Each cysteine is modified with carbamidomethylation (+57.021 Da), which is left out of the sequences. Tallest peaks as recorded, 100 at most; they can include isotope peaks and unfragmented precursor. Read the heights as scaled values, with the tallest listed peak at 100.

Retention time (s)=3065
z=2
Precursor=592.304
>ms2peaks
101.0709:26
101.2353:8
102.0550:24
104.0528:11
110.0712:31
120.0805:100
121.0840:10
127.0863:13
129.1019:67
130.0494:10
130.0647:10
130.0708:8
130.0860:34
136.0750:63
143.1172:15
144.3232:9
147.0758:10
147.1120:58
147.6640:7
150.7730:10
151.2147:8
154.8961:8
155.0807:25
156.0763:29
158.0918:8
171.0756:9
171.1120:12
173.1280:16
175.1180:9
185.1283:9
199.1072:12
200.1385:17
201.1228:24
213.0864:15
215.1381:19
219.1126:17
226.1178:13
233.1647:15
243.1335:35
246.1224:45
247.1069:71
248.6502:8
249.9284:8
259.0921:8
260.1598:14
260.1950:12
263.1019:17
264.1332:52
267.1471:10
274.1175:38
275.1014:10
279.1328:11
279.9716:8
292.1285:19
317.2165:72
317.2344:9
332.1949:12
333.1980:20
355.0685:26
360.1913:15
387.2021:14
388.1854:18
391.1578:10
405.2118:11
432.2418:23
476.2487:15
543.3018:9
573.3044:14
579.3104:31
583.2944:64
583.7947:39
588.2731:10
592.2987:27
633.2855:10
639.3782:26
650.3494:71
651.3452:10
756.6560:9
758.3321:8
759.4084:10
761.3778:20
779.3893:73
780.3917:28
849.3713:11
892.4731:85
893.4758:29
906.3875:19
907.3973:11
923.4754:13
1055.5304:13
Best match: QYLEAFDGLK
Reliability: 0.99
Calculated mass: 1182.5921 Da | Explained intensity: 64% | Cleavages seen: 9 of 9 | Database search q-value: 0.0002 | Observed mass: 1182.593 Da | Residues whose order the peaks leave open: none
Fragment matches: 101.0709 [a1]; 102.0550 [imm. E]; 120.0805 [imm. F]; 121.0840 [imm. F isotope]; 129.1019 [y1-H2O]; 130.0860 [y1-NH3]; 136.0750 [imm. Y]; 143.1172 [internal GL-CO]; 147.1120 [y1]; 171.1120 [internal GL]; 215.1381 [internal LE-CO]; 219.1126 [internal AF]; 243.1335 [internal LE]; 260.1950 [y2]; 263.1019 [internal FD]; 264.1332 [a2]; 274.1175 [b2-H2O]; 275.1014 [b2-NH3]; 292.1285 [b2]; 317.2165 [y3]; 387.2021 [b3-H2O]; 388.1854 [b3-NH3]; 391.1578 [internal AFDG]; 405.2118 [b3]; 432.2418 [y4]; 579.3104 [y5]; 583.2944 [p-H2O++]; 583.7947 [p-H2O++ isotope]; 592.2987 [p++]; 650.3494 [y6]; 761.3778 [y7-H2O]; 779.3893 [y7]; 780.3917 [y7 isotope]; 849.3713 [b7-H2O]; 892.4731 [y8]; 893.4758 [y8 isotope]; 906.3875 [b8-H2O]; 907.3973 [b8-H2O isotope]; 1055.5304 [y9]

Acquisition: Sample origin: Actinia fragacea. The sample: extract: SDT buffer protein extract, trypsin digest. Enzyme used for proteolysis: trypsin. The instrument in this experiment was Q Exactive HF.